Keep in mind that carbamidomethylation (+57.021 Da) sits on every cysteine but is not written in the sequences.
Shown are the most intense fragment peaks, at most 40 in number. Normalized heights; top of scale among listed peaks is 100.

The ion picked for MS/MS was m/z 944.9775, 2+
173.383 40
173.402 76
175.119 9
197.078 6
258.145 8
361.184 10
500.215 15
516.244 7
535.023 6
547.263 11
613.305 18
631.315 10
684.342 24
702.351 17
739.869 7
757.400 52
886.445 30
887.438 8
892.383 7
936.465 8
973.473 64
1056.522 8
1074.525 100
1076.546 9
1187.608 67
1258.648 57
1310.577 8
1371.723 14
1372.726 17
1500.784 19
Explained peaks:
y1+ 175.119
b3+ 258.145
y3+ 361.184
b5-H2O+ 500.215
y4+ 547.263
b6-H2O+ 613.305
b6+ 631.315
b7-H2O+ 684.342
b7+ 702.351
y6+ 757.400
y7+ 886.445
prec-NH3++ 936.465
y8+ 973.473
y9-H2O+ 1056.522
y9+ 1074.525
y10+ 1187.608
y11+ 1258.648
y12+ 1371.723
y12+ M+1 1372.726
y13+ 1500.784
Possible identities:
#1 SVAMELALTSEPIWADR [secure, 99%]
Mods: none
Monoisotopic mass: 1887.9400 Da
Explained intensity: 76%
Bonds covered: 12 of 16
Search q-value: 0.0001
Order not shown by the fragments: S1-A3, P12-I13, A15-D16

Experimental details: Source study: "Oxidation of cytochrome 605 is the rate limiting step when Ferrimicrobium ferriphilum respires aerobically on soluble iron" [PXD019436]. The biological material was derived from Ferrimicrobium acidiphilum DSM 19497. Conditions of this sample: run type: fraction series; strain: DSM 19497; material: cells; fraction: basic reverse phase fraction 11. Proteins were subjected to digestion with trypsin. Fragment spectra were generated by HCD and measured on Orbitrap Fusion.